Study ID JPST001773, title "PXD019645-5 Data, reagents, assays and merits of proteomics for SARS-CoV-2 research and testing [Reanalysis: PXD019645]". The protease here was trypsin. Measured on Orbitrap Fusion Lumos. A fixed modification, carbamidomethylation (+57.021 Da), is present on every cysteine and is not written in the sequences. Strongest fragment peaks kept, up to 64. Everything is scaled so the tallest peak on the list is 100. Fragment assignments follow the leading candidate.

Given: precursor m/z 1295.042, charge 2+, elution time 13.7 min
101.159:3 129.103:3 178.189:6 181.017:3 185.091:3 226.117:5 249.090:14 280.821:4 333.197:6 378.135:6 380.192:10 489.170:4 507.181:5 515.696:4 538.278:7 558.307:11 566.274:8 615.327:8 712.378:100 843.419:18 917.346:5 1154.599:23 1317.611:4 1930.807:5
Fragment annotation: 333.197 y2, 558.307 y4, 615.327 y5, 712.378 y6, 843.419 y7, 1154.599 y10, 249.090 b2, 378.135 b3, 507.181 b4, 129.103 y1-H2O, 185.091 b2-CH4SO, 489.170 b4-H2O, 226.117 internal PQ, 380.192 internal PGPQ, 566.274 internal PGPQW
Proposed peptide: M[Oxidation]TEEFDEDSGDYPLTMPGPQWK, probability 90%
Modified residues: oxidation on M1
Formula: C113H161N25O41S2
Intensity explained: 85%
Neutral mass: 2588.069 Da
Residues the ladder does not order: M1-T2, F5-Y12, P13-T15, P19-Q20, W21-K22